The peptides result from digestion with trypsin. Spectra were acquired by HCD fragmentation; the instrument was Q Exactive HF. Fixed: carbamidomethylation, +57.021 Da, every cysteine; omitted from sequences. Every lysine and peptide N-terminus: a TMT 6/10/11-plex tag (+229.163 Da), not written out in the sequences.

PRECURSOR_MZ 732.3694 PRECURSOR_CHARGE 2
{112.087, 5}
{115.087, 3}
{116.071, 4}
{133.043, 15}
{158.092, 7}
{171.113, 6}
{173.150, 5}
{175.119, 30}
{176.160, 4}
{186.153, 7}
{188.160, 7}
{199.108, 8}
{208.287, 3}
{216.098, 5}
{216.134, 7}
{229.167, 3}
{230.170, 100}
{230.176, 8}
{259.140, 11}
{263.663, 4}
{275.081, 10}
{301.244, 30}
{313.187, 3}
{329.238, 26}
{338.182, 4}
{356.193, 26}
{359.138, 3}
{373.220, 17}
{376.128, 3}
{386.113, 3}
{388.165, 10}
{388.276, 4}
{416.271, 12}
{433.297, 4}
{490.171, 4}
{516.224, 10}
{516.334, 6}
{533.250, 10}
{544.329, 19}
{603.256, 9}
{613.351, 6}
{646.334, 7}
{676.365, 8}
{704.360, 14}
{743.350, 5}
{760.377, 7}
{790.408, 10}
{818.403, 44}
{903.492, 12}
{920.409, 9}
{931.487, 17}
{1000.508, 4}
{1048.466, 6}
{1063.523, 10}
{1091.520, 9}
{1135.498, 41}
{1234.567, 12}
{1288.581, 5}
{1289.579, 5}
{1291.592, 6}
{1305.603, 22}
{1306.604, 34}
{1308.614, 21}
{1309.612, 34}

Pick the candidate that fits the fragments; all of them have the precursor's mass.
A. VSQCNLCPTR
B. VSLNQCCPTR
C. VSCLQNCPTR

A fits best. b and y ions with a match: 15 for A, 9 for B and 9 for C.

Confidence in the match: almost certain
Peak assignments:
* 175.119 = y1 +R
* 373.220 = y3 +PT
* 533.250 = y4 +C
* 646.334 = y5 +L
* 760.377 = y6 +N
* 920.409 = y7 +C
* 1048.466 = y8 +Q
* 1135.498 = y9 +S
* 329.238 = b1 +V
* 416.271 = b2 +S
* 544.329 = b3 +Q
* 704.360 = b4 +C
* 818.403 = b5 +N
* 931.487 = b6 +L
* 1091.520 = b7 +C
* 158.092 = y1-NH3
* 259.140 = y2-NH3
* 356.193 = y3-NH3
* 516.224 = y4-NH3
* 743.350 = y6-NH3
* 301.244 = a1
* 388.276 = a2
* 516.334 = a3
* 676.365 = a4
* 790.408 = a5
* 903.492 = a6
* 1063.523 = a7
* 171.113 = internal PT-CO
* 199.108 = internal PT
* 216.098 = internal SQ
* 275.081 = internal CN
* 359.138 = internal CPT
* 376.128 = internal SQC
* 388.165 = internal CNL
* 490.171 = internal SQCN
* 112.087 = immonium R-NH3
* 133.043 = immonium C(cam)
* 230.170 = whole tag